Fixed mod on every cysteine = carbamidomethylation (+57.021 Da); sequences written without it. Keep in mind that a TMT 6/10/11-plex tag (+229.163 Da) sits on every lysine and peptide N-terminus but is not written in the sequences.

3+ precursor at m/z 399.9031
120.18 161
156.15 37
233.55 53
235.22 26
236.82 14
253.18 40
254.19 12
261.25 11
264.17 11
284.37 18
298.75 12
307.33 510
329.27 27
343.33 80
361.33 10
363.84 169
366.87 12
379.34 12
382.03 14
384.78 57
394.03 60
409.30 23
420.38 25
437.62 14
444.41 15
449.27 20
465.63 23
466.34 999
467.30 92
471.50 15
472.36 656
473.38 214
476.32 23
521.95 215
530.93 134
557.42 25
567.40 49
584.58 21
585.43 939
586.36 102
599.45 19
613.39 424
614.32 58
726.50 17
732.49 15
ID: IELFGRPH - high
Modified residues: only the fixed ones
Formula: C53[13C]4H89N14[15N]O13
Theoretical neutral mass: 1196.6869 Da
Error: +0.5 ppm
From protein: N(6)-adenosine-methyltransferase catalytic subunit METTL3 (METTL3, Q86U44)
Position in protein: 531-538
Taxon: Homo sapiens
Neutral mass: 1196.687 Da
Peptide ends: one end was not made by the enzyme
Annotation:
120.18 161 immonium F
156.15 37 y1
233.55 53 y4²⁺
235.22 26 y2-H2O
236.82 14 ?
253.18 40 y2
254.19 12 ?
261.25 11 ?
264.17 11 ?
284.37 18 ?
298.75 12 ?
307.33 510 y5²⁺
329.27 27 ?
343.33 80 b1
361.33 10 ?
363.84 169 y6²⁺
366.87 12 ?
379.34 12 ?
382.03 14 ?
384.78 57 ?
394.03 60 parent-H2O³⁺
409.30 23 y3
420.38 25 ?
437.62 14 ?
444.41 15 ?
449.27 20 y4-NH3
465.63 23 ?
466.34 999 y4
467.30 92 y4 iso1
471.50 15 ?
472.36 656 b2
473.38 214 ?
476.32 23 ?
521.95 215 b7²⁺
530.93 134 ?
557.42 25 a3
567.40 49 b3-H2O
584.58 21 ?
585.43 939 b3
586.36 102 b3 iso1
599.45 19 ?
613.39 424 y5
614.32 58 y5 iso1
726.50 17 y6
732.49 15 b4

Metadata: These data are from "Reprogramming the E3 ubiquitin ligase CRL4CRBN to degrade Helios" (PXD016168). The biological source of the sample is Homo sapiens. Sample details: run type: fraction series; strain: Jurkat; material: cells; health: T-cell acute lymphoblastic leukemia cell line; time: 4 hours; tmt channels: vehicle (DMSO) x3, ALV1 1 µM, ALV2 1 µM; fraction: 10. Protein digestion was performed with trypsin. Precursors were fragmented using CID; instrument: Orbitrap Fusion Lumos. Low-resolution MS/MS; allow 0.5 m/z on fragment masses.